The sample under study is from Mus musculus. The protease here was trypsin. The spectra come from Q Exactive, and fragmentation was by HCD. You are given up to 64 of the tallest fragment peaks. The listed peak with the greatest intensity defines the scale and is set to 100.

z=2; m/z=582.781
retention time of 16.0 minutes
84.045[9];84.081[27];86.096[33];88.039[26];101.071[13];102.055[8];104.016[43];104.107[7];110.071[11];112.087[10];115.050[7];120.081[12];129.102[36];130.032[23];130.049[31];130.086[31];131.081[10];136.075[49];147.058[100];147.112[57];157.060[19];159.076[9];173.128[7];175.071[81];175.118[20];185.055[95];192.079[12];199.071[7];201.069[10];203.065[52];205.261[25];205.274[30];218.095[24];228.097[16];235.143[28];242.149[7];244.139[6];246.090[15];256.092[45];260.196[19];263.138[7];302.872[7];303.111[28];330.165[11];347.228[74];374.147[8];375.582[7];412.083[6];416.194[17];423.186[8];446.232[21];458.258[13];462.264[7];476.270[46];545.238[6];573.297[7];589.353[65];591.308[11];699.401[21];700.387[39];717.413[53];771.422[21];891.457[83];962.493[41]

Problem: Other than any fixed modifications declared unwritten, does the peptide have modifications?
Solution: Yes, it bears propionamide on C4.

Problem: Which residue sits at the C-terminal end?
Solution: K, that is, lysine.

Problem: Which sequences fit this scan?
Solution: DSAC[+71.0371]QLESLK, high, 90%

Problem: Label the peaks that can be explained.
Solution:
- 147.11: y1 +K
- 260.20: y2 +L
- 347.23: y3 +S
- 476.27: y4 +E
- 589.35: y5 +L
- 717.41: y6 +Q
- 891.46: y7 +C[+71.0371]
- 446.23: y7²⁺
- 962.49: y8 +A
- 203.07: b2 +DS
- 129.10: y1-H2O
- 130.09: y1-NH3
- 458.26: y4-H2O
- 699.40: y6-H2O
- 700.39: y6-NH3
- 185.06: b2-H2O
- 256.09: b3-H2O
- 88.04: a1
- 175.07: a2
- 131.08: internal SA-CO
- 159.08: internal SA
- 218.10: internal AC[+71.0371]-CO
- 242.15: internal QL
- 246.09: internal AC[+71.0371]
- 303.11: internal C[+71.0371]Q
- 330.17: internal LES
- 374.15: internal AC[+71.0371]Q
- 416.19: internal C[+71.0371]QL
- 545.24: internal C[+71.0371]QLE
- 84.05: imm E-H2O
- 84.08: imm K-NH3
- 86.10: imm L/I
- 101.07: imm Q
- 102.06: imm E

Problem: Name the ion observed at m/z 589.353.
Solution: The annotation at m/z 589.353 is y5, which stands for the last 5 residues (LESLK), charge 1+.

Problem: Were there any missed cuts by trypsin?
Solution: No, none.